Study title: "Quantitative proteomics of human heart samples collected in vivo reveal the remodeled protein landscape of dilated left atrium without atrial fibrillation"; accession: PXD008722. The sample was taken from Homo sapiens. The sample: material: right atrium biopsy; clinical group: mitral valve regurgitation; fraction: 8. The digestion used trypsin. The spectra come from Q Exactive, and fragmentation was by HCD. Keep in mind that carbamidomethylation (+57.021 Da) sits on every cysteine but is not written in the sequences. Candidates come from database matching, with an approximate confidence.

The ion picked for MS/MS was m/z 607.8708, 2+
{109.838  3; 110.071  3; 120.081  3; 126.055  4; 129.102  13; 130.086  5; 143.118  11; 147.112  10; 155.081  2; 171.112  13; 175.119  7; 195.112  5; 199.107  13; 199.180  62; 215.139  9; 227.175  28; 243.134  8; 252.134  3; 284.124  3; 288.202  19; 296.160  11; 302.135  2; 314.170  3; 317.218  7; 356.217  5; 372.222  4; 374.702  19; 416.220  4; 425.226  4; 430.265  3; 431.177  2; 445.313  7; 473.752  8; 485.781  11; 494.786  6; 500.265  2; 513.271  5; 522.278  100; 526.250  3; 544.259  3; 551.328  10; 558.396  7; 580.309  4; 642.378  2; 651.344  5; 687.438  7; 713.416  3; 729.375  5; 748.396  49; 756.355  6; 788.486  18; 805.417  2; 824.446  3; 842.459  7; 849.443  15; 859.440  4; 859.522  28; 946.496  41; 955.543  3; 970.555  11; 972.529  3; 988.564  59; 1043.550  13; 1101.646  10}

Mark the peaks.
129.10,y1-H2O+
130.09,y1-NH3+
147.11,y1+
199.18,a2+
227.18,b2+
284.12,int EAT-H2O
296.16,int LEA-H2O
302.14,int EAT
314.17,int LEA
317.22,y3+
356.22,b3+
430.27,y8++
431.18,int EATE
445.31,y4+
485.78,y9-H2O++
494.79,y9++
551.33,y10++
558.40,y5+
687.44,y6+
788.49,y7+
859.52,y8+
955.54,b9+
970.56,y9-H2O+
988.56,y9+
1101.65,y10+

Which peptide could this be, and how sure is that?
{"LLEATELKGIK": "almost certain, 99%"}
Probably co-isolated: AVPPTPAYELR [z=2] - b2+ 171.11, y1+ 175.12, y2+ 288.20, y4+ 580.31, y5+ 651.34, y6+ 748.40, y7+ 849.44, y8+ 946.50, y9+ 1043.55